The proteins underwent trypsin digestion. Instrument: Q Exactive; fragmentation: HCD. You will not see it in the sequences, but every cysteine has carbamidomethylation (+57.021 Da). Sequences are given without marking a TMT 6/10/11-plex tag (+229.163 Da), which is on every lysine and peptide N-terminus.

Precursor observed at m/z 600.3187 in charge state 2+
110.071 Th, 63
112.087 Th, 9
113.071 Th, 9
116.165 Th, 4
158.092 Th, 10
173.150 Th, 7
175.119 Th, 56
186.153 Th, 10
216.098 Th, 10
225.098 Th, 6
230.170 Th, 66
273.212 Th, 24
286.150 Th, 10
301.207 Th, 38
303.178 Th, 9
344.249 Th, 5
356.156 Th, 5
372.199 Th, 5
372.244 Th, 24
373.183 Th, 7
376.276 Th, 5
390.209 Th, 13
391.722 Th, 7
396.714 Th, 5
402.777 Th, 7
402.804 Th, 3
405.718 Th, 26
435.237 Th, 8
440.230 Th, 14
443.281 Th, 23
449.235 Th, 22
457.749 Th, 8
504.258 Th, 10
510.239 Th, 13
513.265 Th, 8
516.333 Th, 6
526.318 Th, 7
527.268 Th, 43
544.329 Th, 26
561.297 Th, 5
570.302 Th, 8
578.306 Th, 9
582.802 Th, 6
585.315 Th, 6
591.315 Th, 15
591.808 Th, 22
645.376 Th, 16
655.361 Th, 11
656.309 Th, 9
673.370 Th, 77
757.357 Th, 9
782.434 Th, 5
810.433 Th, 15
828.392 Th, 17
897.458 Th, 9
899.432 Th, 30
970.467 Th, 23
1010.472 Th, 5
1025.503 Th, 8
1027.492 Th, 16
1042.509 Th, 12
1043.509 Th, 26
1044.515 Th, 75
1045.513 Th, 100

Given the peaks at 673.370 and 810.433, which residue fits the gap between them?
The residue matching the gap of 137.063 is histidine (H), residue mass 137.059.

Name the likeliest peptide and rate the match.
- AAATEHSQR (99%)

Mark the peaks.
b(5) = 673.370, intact tag = 230.170, immonium H = 110.071, y(1) = 175.119, y(4) = 527.268, b(1) = 301.207, y(8) = 899.432, b(4) = 544.329, b(6)(2+) = 405.718, a(1) = 273.212, b(2) = 372.244, b(3) = 443.281, b(7)(2+) = 449.235, parent-17(2+) = 591.808, y(7) = 828.392, a(5) = 645.376, parent-18(2+) = 591.315, b(6) = 810.433, b(7)-18(2+) = 440.230, y(4)-17 = 510.239, y(3) = 390.209, b(5)-18 = 655.361, SQ internal = 216.098, b(8)-18(2+) = 504.258, y(1)-17 = 158.092, y(2)-17 = 286.150, immonium R-17 = 112.087, b(7) = 897.458, y(5) = 656.309, y(2) = 303.178, y(6) = 757.357, b(8)(2+) = 513.265, y(3)-17 = 373.183, b(4)-18 = 526.318, HS internal = 225.098, a(4) = 516.333, b(6)-18(2+) = 396.714, a(2) = 344.249, a(6) = 782.434, y(3)-18 = 372.199

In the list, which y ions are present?
y1, y2, y3, y4, y5, y6, y7 and y8.

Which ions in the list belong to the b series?
b1, b2, b3, b4, b5, b6, b7 and b8.

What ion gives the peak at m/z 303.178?
The ion y(2) gives the peak at m/z 303.178; it corresponds to the last 2 residues (QR), charge 1+.